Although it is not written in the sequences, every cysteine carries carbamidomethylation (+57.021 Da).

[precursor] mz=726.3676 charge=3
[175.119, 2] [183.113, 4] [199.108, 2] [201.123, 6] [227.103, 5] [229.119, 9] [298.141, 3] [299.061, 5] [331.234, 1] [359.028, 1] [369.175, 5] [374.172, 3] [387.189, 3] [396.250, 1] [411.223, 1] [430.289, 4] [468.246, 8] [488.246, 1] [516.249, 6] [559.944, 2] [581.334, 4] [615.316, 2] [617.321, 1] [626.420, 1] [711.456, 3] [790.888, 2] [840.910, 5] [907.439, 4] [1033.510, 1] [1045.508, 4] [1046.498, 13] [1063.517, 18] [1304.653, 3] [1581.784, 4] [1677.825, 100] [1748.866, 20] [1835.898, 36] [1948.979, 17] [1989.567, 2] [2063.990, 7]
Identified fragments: y1 at 175.12; y3 at 430.29; y8 at 1063.52; y10^2 at 617.32; y11 at 1304.65; y13^2 at 790.89; y14 at 1677.83; y15 at 1748.87; y16 at 1835.90; y17 at 1948.98; y18 at 2063.99; b2 at 229.12; y8-H2O at 1045.51; y8-NH3 at 1046.50; b4-H2O at 411.22; a2 at 201.12; internal-PE-CO at 199.11; internal-PE at 227.10; internal-APE at 298.14; internal-PEF at 374.17; internal-DLSA at 387.19; internal-PEFAA at 516.25; internal-PEFAAV at 615.32
Putative peptide: LDLSAPEFAAVPYEEDRVR
Assignment confidence: 99%
Modified residues: none
Bonds covered: 11 of 18
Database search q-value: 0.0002
Precursor neutral mass: 2176.081 Da

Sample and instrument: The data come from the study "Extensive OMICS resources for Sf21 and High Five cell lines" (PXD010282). Organisms in this study: Spodoptera frugiperda and Trichoplusia ni. The digest was prepared with trypsin. Peaks come from MaxQuant's processed lists, in which most multiply charged fragments are given as 1+.